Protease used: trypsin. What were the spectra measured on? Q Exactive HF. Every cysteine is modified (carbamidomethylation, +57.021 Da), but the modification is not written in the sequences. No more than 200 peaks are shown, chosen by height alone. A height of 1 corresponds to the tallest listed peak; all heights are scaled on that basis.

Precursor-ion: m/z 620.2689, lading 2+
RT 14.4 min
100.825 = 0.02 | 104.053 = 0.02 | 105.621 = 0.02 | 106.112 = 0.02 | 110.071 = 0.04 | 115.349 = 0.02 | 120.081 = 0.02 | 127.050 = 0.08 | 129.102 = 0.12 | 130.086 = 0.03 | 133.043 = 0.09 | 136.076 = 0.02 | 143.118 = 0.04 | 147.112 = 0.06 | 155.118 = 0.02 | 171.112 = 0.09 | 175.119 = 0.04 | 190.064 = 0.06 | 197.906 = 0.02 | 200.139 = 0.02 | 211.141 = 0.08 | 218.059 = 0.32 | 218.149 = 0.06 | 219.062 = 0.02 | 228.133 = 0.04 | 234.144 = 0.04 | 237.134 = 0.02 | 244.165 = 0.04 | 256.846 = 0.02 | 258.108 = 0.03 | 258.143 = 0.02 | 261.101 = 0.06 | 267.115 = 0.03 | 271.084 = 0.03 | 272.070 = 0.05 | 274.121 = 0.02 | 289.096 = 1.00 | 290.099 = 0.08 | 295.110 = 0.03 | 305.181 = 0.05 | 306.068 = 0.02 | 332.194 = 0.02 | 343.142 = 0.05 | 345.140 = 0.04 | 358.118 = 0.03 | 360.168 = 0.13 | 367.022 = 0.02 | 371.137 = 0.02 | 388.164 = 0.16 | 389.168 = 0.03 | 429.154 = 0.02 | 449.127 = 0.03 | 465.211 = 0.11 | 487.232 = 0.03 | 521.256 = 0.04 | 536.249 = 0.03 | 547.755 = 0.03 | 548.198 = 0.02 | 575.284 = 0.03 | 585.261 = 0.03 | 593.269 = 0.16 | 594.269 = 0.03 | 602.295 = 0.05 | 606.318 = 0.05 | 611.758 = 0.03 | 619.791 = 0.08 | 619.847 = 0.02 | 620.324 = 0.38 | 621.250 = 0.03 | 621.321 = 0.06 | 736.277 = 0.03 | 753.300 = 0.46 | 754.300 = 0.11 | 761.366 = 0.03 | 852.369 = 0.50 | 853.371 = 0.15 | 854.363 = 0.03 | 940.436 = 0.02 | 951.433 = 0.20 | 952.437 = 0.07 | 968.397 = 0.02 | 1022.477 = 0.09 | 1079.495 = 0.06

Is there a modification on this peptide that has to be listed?
No modification to report.

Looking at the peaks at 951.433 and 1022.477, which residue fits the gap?
The spacing comes out at 71.044. That corresponds to alanine (A), residue mass 71.037.

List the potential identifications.
CGAVVCGACSAK
Assignment confidence: near certain
Next best: none in contention

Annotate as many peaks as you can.
y1	147.112
y2	218.149
y3	305.181
y4	465.211
y5	536.249
y6	593.269
y7	753.300
y8	852.369
y9	951.433
y10	1022.477
y11	1079.495
b2	218.059
b3	289.096
b4	388.164
b5	487.232
y1-H2O	129.102
y1-NH3	130.086
y2-H2O	200.139
y7-NH3	736.277
b3-H2O	271.084
a1	133.043
a2	190.064
a3	261.101
a4	360.168
parent-NH3 2+	611.758
int AV-CO	143.118
int AV	171.112
int GAV	228.133
int CGAC	449.127
b2 isotope	219.062
b3 isotope	290.099
b4 isotope	389.168
y6 isotope	594.269
y7 isotope	754.300
y8 isotope	853.371
y9 isotope	952.437

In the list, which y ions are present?
y1, y2, y3, y4, y5, y6, y7, y8, y9, y10 and y11.

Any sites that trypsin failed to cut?
Count: 0.

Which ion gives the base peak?
At m/z 289.096: b3, corresponding to the first 3 residues (CGA), charge 1+.

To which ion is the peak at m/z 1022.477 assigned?
It is y10 at m/z 1022.477: the last 10 residues (AVVCGACSAK), charge 1+.